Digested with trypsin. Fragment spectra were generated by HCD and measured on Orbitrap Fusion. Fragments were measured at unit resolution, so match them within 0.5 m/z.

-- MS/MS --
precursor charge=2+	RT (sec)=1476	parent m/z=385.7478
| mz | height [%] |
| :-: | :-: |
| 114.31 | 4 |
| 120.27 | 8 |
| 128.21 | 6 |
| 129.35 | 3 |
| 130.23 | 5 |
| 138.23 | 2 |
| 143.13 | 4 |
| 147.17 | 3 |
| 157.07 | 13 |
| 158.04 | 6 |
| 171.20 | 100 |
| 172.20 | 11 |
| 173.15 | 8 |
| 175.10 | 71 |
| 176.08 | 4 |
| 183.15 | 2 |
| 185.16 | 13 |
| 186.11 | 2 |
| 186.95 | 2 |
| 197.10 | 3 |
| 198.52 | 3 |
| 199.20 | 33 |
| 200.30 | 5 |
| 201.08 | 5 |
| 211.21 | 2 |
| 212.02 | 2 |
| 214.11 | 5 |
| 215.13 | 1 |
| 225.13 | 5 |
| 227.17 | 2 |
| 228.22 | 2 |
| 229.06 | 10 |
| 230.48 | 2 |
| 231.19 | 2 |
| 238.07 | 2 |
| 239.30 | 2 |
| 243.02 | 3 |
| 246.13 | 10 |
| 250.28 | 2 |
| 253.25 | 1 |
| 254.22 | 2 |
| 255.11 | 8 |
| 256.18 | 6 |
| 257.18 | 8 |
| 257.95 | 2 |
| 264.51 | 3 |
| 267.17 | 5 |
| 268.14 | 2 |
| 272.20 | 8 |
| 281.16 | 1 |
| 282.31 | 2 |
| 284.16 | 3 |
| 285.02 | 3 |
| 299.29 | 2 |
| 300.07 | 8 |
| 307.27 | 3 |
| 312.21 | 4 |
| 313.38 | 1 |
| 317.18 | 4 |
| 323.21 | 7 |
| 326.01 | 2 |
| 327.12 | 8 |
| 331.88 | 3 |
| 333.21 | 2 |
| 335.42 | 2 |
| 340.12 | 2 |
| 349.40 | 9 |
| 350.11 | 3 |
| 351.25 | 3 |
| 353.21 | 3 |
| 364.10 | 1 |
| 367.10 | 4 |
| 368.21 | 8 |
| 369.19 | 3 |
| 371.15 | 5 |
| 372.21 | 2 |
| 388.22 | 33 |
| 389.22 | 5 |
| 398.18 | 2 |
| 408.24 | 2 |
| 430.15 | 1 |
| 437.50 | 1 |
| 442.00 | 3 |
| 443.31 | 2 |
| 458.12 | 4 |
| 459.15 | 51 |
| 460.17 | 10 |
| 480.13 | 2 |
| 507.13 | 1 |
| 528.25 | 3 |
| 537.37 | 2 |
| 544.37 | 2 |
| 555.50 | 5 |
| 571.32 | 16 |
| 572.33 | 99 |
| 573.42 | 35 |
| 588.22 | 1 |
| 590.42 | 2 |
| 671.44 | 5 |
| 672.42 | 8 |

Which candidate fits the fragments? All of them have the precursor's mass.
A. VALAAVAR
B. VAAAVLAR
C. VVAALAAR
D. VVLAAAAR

D
Matched ions (b and y): 5 for A, 6 for B, 7 for C and 10 for D.

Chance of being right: 0.99
Labelled peaks: y1-18 (157.07), a2 (171.20), y1 (175.10), b2 (199.20), y2-17 (229.06), y2 (246.13), a3 (284.16), b3 (312.21), y3 (317.18), y4-17 (371.15), y4 (388.22), y4+i (389.22), y5 (459.15), y5+i (460.17), y6 (572.33), y6+i (573.42), y7 (671.44)